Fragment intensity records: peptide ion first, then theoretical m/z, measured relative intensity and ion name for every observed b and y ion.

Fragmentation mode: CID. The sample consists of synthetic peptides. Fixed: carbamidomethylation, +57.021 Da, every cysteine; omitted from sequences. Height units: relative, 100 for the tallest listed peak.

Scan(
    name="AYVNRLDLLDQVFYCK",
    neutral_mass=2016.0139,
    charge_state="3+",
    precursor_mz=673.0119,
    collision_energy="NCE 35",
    moz=np.array([235.108, 302.664, 307.143, 309.141, 334.176, 358.675, 359.206, 416.719, 422.705, 448.219, 470.207, 473.261, 480.218, 529.803, 536.760, 587.317, 593.302, 604.320, 617.275, 651.346, 700.880, 707.358, 716.344, 717.404, 774.414, 785.408, 832.431, 842.430, 844.402, 855.946, 891.964, 935.961, 945.515, 959.429, 973.496, 1058.599, 1072.513, 1173.626, 1185.597, 1300.624, 1301.685, 1400.753, 1547.822]),
    RelativeIntensity=np.array([3, 1, 9, 1, 1, 1, 1, 3, 4, 1, 44, 11, 13, 15, 9, 23, 4, 3, 94, 58, 100, 1, 27, 16, 49, 1, 7, 14, 13, 22, 45, 27, 16, 31, 1, 13, 5, 4, 1, 1, 2, 1, 1]),
    ann=["b2", "b5^2", "y2", "y4^2", "b3", "y5^2", "b6^2", "b7^2", "y6^2", "b4", "y3", "b8^2", "y7^2", "b9^2", "y8^2", "b10^2", "y9^2", "b5", "y4", "b11^2", "b12^2", "y11^2", "y5", "b6", "b13^2", "y12^2", "b7", "y13^2", "y6", "b14^2", "y14^2", "b15^2", "b8", "y7", "y15^2", "b9", "y8", "b10", "y9", "y10", "b11", "b12", "b13"]
)

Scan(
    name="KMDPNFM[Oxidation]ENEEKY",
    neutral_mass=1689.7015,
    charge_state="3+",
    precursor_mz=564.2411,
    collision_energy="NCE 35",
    moz=np.array([182.081, 188.088, 220.113, 260.143, 284.634, 310.176, 341.656, 367.171, 375.170, 406.177, 439.219, 440.688, 472.222, 479.695, 505.210, 553.229, 568.261, 586.265, 610.250, 626.752, 658.777, 682.304, 691.274, 716.290, 733.334, 755.321, 781.811, 811.347, 880.369, 958.382, 1009.412, 1105.451, 1123.455, 1252.497, 1381.540]),
    RelativeIntensity=np.array([14, 1, 1, 1, 1, 14, 2, 5, 15, 2, 10, 14, 1, 7, 10, 29, 1, 13, 2, 8, 24, 13, 27, 7, 10, 100, 4, 12, 4, 3, 1, 1, 1, 1, 3]),
    ann=["y1", "b3^2", "y3^2", "b2", "y4^2", "y2", "y5^2", "b6^2", "b3", "y6^2", "y3", "b7^2", "b4", "y7^2", "b8^2", "y8^2", "y4", "b5", "y9^2", "b10^2", "y10^2", "y5", "b11^2", "y11^2", "b6", "b12^2", "y12^2", "y6", "b7", "y7", "b8", "y8", "b9", "b10", "b11"]
)

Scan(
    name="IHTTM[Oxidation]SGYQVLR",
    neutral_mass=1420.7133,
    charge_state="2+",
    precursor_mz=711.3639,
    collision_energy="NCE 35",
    moz=np.array([251.150, 288.203, 344.160, 352.198, 368.211, 387.271, 453.246, 454.203, 485.245, 515.330, 518.232, 535.769, 586.292, 600.281, 624.308, 654.822, 678.393, 687.313, 735.415, 744.334, 822.447, 907.398, 969.482, 1035.456, 1070.530, 1134.525, 1171.578, 1247.609, 1308.636]),
    RelativeIntensity=np.array([44, 5, 1, 11, 1, 7, 2, 1, 1, 6, 2, 1, 2, 8, 2, 54, 4, 5, 12, 1, 21, 5, 14, 5, 34, 7, 100, 10, 1]),
    ann=["b2", "y2", "b6^2", "b3", "y6^2", "y3", "b4", "b8^2", "y8^2", "y4", "b9^2", "y9^2", "y10^2", "b5", "b11^2", "y11^2", "y5", "b6", "y6", "b7", "y7", "b8", "y8", "b9", "y9", "b10", "y10", "b11", "y11"]
)